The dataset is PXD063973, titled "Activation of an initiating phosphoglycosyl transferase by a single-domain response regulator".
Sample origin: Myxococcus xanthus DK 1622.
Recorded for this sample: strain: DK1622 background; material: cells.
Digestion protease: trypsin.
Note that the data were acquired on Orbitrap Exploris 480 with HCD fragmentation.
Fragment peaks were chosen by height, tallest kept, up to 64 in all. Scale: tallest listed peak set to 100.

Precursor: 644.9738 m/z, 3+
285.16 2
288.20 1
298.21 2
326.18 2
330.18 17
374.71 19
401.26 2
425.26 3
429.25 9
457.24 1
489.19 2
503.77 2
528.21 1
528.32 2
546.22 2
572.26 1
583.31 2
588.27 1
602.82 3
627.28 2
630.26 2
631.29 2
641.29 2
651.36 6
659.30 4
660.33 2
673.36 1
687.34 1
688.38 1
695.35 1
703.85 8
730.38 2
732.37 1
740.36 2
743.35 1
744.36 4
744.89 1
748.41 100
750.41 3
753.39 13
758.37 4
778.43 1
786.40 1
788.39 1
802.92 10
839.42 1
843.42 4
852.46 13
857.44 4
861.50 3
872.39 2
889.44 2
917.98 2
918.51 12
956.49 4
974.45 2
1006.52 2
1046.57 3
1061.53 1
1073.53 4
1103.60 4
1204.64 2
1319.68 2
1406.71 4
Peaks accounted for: 288.20: y2 +LR, 673.36: y6, 788.39: y7 +D, 889.44: y8 +T, 1061.53: y10 +TA, 630.26: b5, 743.35: b6 +I, 872.39: b7 +E
Top candidate: RGDWDIETATDAEQGLR (90%)
Elemental formula: C80H125N25O31
Theoretical neutral mass: 1931.8973 Da
Error: +1.2 ppm
Matched intensity: 4%
Backbone bonds with an ion: 7 of 16
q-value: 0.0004
Species: Myxococcus xanthus
Stretches of unproven order: R1-D5, T8-A9, A12-G15, L16-R17
Apparently also in the isolation window: VMVVVSDTGQGIPPEHLR (3+), giving 330.18: b3, 425.26: y3, 429.25: b4, 528.32: b5, 651.36: y5, 730.38: b7, 748.41: y6, 861.50: y7, 918.51: y8, 1046.57: y9, 1073.53: b11, 1103.60: y10, 1204.64: y11, 1319.68: y12, 1406.71: y13